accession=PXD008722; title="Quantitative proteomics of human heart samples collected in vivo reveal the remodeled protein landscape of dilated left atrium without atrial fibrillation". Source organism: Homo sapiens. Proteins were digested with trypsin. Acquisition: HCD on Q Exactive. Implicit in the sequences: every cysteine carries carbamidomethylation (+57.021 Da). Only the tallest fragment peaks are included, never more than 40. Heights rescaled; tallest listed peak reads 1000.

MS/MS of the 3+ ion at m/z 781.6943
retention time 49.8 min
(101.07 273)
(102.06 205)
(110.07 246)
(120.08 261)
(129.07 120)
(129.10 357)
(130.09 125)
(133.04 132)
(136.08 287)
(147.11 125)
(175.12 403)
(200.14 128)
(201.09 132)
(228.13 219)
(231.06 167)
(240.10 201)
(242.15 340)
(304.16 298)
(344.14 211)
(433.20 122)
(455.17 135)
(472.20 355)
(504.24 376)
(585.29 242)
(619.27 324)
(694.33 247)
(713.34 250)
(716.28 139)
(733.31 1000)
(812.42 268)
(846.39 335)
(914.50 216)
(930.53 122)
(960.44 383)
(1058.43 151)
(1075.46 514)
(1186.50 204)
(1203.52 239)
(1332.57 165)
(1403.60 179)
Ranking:
* N(deam)DLQLQVQAEQDNLNDAEER - 0.90
Modified residues: deamidation on N1
Calculated monoisotopic mass: 2342.0622 Da
Precursor error: -0.5 ppm
Bonds covered: 18 of 19
Residues the ladder does not order: N1-D2
Ions assigned:
101.07 immonium Q
102.06 immonium E
175.12 y1
200.14 int QV-CO
201.09 int AE
228.13 int QV
231.06 b2
242.15 int LQ
304.16 y2
344.14 b3
433.20 y3
455.17 b4-NH3
472.20 b4
504.24 y4
585.29 b5
619.27 y5
713.34 b6
716.28 y6-NH3
733.31 y6
812.42 b7
846.39 y7
960.44 y8
1058.43 y9-NH3
1075.46 y9
1186.50 y10-NH3
1203.52 y10
1332.57 y11
1403.60 y12